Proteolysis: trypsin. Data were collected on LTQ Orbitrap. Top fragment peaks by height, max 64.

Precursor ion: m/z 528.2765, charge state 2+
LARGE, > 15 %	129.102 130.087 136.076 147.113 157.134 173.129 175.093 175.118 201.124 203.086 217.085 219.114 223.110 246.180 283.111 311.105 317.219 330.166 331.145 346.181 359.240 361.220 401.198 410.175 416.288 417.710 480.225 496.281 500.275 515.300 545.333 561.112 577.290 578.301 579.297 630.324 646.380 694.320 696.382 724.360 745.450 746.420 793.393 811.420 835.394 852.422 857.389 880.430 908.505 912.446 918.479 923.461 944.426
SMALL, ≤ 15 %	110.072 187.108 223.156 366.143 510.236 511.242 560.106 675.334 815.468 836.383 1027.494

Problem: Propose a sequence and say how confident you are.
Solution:
  M[+15.9949]YVTEVAVK [99%]

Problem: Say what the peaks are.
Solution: 129.102 -> y1-18, 130.087 -> y1-17, 136.076 -> immonium Y, 147.113 -> y1, 246.180 -> y2, 283.111 -> a2, 311.105 -> b2, 317.219 -> y3, 330.166 -> internal-VTE, 410.175 -> b3, 416.288 -> y4, 496.281 -> precursor-64^2, 545.333 -> y5, 646.380 -> y6, 675.334 -> b6-64, 745.450 -> y7, 908.505 -> y8

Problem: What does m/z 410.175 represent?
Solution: The m/z 410.175 peak is b3, meaning the first 3 residues (MYV), charge 1+.